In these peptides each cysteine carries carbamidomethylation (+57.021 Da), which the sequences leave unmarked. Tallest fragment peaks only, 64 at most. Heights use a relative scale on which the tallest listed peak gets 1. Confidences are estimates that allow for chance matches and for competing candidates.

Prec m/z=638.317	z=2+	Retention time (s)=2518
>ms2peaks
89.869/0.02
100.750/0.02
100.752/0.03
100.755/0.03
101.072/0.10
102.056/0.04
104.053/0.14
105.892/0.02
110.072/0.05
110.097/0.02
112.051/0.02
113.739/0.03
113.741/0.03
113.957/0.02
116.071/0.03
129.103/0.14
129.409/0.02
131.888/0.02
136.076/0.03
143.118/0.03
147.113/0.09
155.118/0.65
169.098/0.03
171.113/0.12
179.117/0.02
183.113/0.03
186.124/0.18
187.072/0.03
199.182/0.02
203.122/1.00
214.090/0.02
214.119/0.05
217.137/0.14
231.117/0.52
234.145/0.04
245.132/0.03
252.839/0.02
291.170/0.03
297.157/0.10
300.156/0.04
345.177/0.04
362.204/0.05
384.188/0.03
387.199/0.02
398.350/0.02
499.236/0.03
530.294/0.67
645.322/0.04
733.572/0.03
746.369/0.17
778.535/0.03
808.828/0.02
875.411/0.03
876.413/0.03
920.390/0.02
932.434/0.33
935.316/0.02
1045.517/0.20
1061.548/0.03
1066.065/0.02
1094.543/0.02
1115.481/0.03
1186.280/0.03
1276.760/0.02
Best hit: VMLGETDPAQSK
Confidence: 99%
Modifications: none; Chemical formula: C53H90N14O20S; Share of listed intensity explained: 70%; Cleavages seen: 9 of 11; Measured neutral mass: 1274.619 Da; Order not shown by the fragments: V1-M2, P8-A9
Interpreted peaks:
| m/z | ion |
|---|---|
| 101.07 | imm Q |
| 102.06 | imm E |
| 104.05 | imm M |
| 129.10 | y1-H2O |
| 143.12 | internal LG-CO |
| 147.11 | y1 |
| 169.10 | internal PA |
| 171.11 | internal LG |
| 187.07 | internal GE |
| 203.12 | a2 |
| 217.14 | internal ML-CO |
| 231.12 | b2 |
| 234.15 | y2 |
| 245.13 | internal ML |
| 297.16 | internal PAQ |
| 300.16 | internal LGE |
| 345.18 | y3-NH3 |
| 362.20 | y3 |
| 384.19 | internal PAQS |
| 530.29 | y5 |
| 645.32 | y6 |
| 746.37 | y7 |
| 875.41 | y8 |
| 932.43 | y9 |
| 1045.52 | y10 |

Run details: Cleaved with trypsin. Data acquired on Q Exactive.